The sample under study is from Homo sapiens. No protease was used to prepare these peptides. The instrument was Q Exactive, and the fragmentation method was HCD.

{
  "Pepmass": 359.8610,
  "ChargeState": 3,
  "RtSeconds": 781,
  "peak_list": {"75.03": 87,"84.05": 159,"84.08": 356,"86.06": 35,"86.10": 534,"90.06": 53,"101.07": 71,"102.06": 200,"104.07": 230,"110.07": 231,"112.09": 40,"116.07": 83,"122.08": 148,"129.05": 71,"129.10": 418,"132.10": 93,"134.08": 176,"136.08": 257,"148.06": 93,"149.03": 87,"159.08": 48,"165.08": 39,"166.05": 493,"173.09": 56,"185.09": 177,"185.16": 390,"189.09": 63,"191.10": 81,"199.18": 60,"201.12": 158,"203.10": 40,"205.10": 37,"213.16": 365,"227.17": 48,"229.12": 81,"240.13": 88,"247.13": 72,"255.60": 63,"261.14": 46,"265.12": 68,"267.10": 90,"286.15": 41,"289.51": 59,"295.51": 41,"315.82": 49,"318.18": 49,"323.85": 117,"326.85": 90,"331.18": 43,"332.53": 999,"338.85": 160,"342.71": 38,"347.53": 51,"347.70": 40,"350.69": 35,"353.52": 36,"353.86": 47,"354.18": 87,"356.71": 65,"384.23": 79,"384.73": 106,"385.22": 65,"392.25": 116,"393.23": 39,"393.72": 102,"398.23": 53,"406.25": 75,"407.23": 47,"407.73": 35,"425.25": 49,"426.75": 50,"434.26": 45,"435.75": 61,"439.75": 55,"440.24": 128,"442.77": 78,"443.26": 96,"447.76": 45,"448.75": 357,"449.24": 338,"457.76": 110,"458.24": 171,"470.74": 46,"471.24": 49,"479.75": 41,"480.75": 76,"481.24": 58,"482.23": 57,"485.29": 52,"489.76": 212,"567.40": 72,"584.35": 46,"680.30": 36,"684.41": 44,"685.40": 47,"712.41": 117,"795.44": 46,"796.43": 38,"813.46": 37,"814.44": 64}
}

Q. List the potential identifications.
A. VERAKQVTM(ox)
Probability: 99%
Could also be: none

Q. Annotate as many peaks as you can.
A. {"E-H2O immonium": 84.05, "K-NH3 immonium": 84.08, "Q immonium": 101.07, "E immonium": 102.06, "R-NH3 immonium": 112.09, "y1": 166.05, "a2": 201.12, "y2-CH4SO": 203.10, "b2": 229.12, "y2": 267.10, "b6-H2O 2+": 347.70, "prec-H2O 3+": 353.86, "prec-NH3 3+": 354.18, "b6 2+": 356.71, "b3": 385.22, "b7 2+": 406.25, "b8-H2O 2+": 447.76, "y8-CH4SO 2+": 457.76, "y8-H2O 2+": 480.75, "y8-NH3 2+": 481.24, "y8 2+": 489.76, "b5": 584.35, "a6": 684.41, "b6": 712.41}

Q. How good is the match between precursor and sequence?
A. That is an error of -3.4 ppm, since the calculated m/z is 359.8622.

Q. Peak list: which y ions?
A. y1, y2 and y8.

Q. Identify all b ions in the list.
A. b2, b3, b5, b6 and b7.